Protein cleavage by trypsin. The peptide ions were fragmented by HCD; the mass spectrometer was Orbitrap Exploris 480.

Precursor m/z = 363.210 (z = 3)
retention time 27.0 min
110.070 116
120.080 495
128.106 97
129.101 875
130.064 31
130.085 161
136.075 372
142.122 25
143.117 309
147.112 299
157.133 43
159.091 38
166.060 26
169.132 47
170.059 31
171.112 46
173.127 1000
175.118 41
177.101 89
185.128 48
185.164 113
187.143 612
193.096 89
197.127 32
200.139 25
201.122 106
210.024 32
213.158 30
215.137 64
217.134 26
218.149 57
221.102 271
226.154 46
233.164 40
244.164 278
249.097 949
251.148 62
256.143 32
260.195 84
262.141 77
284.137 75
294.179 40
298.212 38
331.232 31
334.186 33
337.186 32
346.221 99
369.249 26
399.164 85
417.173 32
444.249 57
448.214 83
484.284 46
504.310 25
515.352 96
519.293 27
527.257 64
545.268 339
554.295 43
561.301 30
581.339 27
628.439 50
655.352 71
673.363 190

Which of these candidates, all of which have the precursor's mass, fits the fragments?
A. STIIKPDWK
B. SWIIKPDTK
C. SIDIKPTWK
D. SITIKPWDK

The answer is D, SITIKPWDK.

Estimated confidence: high, 99%
Annotation: 147.112 y1, 262.141 y2, 448.214 y3, 545.268 y4, 673.363 y5, 337.186 y5^2, 444.249 y7^2, 201.122 b2, 129.101 y1-H2O, 130.085 y1-NH3, 527.257 y4-H2O, 655.352 y5-H2O, 173.127 a2, 399.164 int. PWD, 159.091 imm. W